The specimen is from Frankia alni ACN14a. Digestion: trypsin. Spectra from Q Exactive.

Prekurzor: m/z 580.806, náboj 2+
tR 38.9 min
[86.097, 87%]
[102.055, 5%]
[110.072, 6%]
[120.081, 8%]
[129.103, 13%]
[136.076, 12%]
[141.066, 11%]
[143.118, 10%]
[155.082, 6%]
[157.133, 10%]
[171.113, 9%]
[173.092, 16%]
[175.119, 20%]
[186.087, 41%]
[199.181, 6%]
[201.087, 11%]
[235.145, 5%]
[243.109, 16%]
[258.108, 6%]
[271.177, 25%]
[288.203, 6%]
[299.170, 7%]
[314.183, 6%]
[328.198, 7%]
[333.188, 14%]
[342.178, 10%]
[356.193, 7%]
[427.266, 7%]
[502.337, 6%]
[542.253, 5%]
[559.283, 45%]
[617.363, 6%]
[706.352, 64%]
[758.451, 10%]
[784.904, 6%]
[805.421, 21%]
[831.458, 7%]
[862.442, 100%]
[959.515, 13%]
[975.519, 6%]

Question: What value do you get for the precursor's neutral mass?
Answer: 1159.597 Da; that is (m/z − 1.00728) times 2.

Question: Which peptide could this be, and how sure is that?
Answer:
- GGAIGVFPEGTR, confident

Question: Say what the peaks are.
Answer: 86.097: immonium L/I | 102.055: immonium E | 120.081: immonium F | 143.118: int IG-CO | 171.113: int IG | 175.119: y1+ | 186.087: b3+ | 271.177: a4+ | 299.170: b4+ | 328.198: a5+ | 333.188: y3+ | 356.193: b5+ | 542.253: y5-NH3+ | 559.283: y5+ | 706.352: y6+ | 805.421: y7+ | 862.442: y8+ | 975.519: y9+

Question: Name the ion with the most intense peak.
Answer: The m/z 862.442 peak is y8+, meaning the last 8 residues (GVFPEGTR), charge 1+.